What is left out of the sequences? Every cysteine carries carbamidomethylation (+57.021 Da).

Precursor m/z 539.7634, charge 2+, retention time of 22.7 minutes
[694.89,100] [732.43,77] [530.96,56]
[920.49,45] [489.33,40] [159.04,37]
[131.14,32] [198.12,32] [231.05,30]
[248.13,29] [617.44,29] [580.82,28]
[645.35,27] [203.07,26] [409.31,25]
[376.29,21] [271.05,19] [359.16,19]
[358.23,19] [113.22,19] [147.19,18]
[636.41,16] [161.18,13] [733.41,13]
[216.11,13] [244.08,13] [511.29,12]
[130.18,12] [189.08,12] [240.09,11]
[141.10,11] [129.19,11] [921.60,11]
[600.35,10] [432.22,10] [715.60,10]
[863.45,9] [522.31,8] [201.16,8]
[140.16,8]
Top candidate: GTGMDQIQTK
Assignment confidence: very high, 99%
Formula: C43H75N13O17S | Calculated mass: 1077.5125 Da | Explained intensity: 60% | Bond coverage: 9 of 9 | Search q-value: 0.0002 | Observed mass: 1077.512 Da | Order not fixed by the main ion series: none
What each peak is:
147.19  y(1)
248.13  y(2)
376.29  y(3)
489.33  y(4)
617.44  y(5)
732.43  y(6)
863.45  y(7)
432.22  y(7)++
920.49  y(8)
511.29  y(9)++
159.04  b(2)
216.11  b(3)
129.19  y(1)-H2O
130.18  y(1)-NH3
358.23  y(3)-H2O
359.16  y(3)-NH3
600.35  y(5)-NH3
141.10  b(2)-H2O
198.12  b(3)-H2O
131.14  a(2)
530.96  prec-H2O++
733.41  y(6) 13C
921.60  y(8) 13C

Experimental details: Species of origin: Methylorubrum extorquens PA1. The sample: strain: PA1; material: bacterial cells; setting: in planta (Arabidopsis thaliana phyllosphere). Proteolytic enzyme: trypsin. Instrument: Orbitrap Fusion, HCD. Fragment tolerance: 0.5 m/z.